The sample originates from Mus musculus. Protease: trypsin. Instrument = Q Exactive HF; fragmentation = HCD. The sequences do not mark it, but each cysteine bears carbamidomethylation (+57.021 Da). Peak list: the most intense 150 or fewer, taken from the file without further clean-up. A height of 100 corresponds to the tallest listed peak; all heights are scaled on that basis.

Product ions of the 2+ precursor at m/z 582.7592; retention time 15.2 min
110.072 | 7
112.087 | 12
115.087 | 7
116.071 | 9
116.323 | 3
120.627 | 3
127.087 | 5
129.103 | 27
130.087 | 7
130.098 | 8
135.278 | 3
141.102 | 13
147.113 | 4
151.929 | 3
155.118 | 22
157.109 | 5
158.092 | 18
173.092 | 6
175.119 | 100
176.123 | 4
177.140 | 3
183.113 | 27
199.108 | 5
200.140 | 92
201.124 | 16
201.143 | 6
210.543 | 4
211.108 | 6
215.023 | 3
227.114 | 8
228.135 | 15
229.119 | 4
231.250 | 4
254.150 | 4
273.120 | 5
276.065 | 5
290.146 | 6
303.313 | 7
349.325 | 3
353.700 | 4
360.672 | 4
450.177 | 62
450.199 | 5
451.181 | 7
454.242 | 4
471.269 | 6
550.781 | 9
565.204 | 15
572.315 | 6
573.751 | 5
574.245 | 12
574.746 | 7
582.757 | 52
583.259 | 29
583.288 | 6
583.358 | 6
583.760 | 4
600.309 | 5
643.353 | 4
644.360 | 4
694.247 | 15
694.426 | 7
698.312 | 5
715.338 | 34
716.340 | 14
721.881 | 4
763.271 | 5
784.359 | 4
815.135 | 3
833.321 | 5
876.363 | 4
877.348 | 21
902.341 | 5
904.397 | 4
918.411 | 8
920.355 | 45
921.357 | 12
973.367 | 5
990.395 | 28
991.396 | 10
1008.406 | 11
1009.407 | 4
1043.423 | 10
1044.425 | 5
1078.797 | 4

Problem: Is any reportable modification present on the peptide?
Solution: No, none to report.

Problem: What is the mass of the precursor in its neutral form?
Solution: Taking the proton mass 1.00728 off the m/z and then multiplying by 2 gives 1163.504 Da.

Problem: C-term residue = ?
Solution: That is arginine (R).

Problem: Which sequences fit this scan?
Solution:
#1 NISREDCDR, 99%

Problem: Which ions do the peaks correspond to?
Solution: 175.119 is y1; 200.140 is a2; 450.177 is y3; 582.757 is prec²⁺; 920.355 is y7-NH3; 715.338 is b6; 583.259 is prec²⁺+i; 990.395 is b8; 183.113 is IS-H2O internal; 158.092 is y1-NH3; 201.124 is IS internal; 228.135 is b2; 565.204 is y4; 694.247 is y5; 716.340 is b6+i; 921.357 is y7-NH3+i; 574.245 is prec-NH3²⁺; 112.087 is Imm-R-NH3; 991.396 is b8+i; 451.181 is y3+i; 574.746 is prec-NH3²⁺+i; 201.143 is a2+i; 211.108 is b2-NH3; 471.269 is b4; 572.315 is a5; 290.146 is y2; 698.312 is b6-NH3; 833.321 is y6-NH3; 973.367 is b8-NH3; 600.309 is b5; 276.065 is DC internal; 273.120 is y2-NH3; 157.109 is y1-H2O; 573.751 is prec-H2O²⁺; 583.760 is prec²⁺+2i; 176.123 is y1+i; 454.242 is b4-NH3

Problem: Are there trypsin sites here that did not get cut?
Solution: 1 altogether: after R4.

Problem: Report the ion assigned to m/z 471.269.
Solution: It is b4 at m/z 471.269: the first 4 residues (NISR), charge 1+.

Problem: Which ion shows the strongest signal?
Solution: The annotation at m/z 175.119 is y1, which stands for the last residue (R), charge 1+.